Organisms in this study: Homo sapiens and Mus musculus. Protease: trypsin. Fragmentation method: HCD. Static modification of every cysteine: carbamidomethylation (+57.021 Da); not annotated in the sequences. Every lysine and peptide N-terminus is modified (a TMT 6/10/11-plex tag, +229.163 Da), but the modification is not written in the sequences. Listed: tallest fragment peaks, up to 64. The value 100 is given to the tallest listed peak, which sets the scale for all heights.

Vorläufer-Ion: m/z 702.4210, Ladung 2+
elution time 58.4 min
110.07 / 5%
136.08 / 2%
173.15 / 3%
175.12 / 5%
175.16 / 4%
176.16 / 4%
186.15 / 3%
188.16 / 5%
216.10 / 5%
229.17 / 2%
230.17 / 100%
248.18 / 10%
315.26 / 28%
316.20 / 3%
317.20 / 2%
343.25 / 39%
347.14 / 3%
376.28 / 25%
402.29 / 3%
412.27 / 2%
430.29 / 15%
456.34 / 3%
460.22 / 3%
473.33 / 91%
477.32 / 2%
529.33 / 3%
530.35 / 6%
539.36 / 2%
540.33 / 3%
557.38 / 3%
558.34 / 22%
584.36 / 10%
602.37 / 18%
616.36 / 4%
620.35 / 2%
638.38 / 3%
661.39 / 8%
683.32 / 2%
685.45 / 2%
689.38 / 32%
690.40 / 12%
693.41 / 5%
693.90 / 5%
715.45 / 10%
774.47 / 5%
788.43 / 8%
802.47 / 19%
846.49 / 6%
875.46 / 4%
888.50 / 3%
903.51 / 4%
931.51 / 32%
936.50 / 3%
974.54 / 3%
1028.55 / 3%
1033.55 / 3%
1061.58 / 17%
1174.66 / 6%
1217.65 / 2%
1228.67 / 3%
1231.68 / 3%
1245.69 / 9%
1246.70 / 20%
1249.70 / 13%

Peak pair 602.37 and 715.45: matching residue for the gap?
The gap comes to 113.08. The residue that fits is leucine or isoleucine (L/I), residue mass 113.08.

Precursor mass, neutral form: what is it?
Neutral mass: 1402.827 Da; formula: (m/z − 1.00728) × 2.

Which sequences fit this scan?
ISQMIEPK (confidence 0.99)

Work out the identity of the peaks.
y1: 376.28
y2: 473.33
y3: 602.37
y4: 715.45
y5: 846.49
y7: 1061.58
b1: 343.25
b2: 430.29
b3: 558.34
b4: 689.38
b5: 802.47
b6: 931.51
y3-H2O: 584.36
b2-H2O: 412.27
b3-H2O: 540.33
a1: 315.26
a2: 402.29
a3: 530.35
a4: 661.39
a5: 774.47
a6: 903.51
p-H2O^2+: 693.41
p-NH3^2+: 693.90
internal SQ: 216.10
internal SQM: 347.14
internal SQMI: 460.22
intact tag: 230.17

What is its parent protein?
E3 ubiquitin-protein ligase DZIP3 (Dzip3, Q7TPV2, Mus musculus), residues 1082 to 1089.